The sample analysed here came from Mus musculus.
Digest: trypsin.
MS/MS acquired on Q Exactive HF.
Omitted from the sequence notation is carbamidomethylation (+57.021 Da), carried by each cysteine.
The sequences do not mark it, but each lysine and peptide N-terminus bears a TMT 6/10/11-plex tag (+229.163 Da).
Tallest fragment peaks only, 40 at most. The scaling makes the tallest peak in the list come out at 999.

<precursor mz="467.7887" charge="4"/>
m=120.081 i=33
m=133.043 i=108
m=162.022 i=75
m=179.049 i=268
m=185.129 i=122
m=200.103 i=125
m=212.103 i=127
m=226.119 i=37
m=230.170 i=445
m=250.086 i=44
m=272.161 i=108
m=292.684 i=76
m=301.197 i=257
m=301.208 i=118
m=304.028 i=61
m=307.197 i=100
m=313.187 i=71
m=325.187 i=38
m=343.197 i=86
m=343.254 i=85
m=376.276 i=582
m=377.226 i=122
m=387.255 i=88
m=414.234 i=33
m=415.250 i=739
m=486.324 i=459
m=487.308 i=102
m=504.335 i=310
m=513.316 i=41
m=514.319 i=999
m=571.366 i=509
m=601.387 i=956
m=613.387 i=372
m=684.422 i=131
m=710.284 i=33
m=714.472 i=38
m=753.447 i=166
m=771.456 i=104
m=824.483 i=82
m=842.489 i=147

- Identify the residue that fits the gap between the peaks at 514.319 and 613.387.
  Spacing 99.068 -> valine (V), residue mass 99.068.

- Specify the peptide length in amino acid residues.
  It has 14 residues.

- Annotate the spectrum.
  376.276 (y1), 504.335 (y2), 601.387 (y3), 301.197 (y3^2), 714.472 (y4), 301.208 (b1), 415.250 (b2), 514.319 (b3), 613.387 (b4), 684.422 (b5), 771.456 (b6), 842.489 (b7), 487.308 (y2-NH3), 292.684 (y3-NH3^2), 753.447 (b6-H2O), 824.483 (b7-H2O), 387.255 (a2), 486.324 (a3), 185.129 (int. AL), 200.103 (int. AQ), 226.119 (int. PQ), 272.161 (int. SAL), 313.187 (int. NVV), 343.197 (int. ASAL), 230.170 (cleaved tag)

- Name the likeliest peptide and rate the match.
  ANVVASALAQIPQK - almost certain, 99%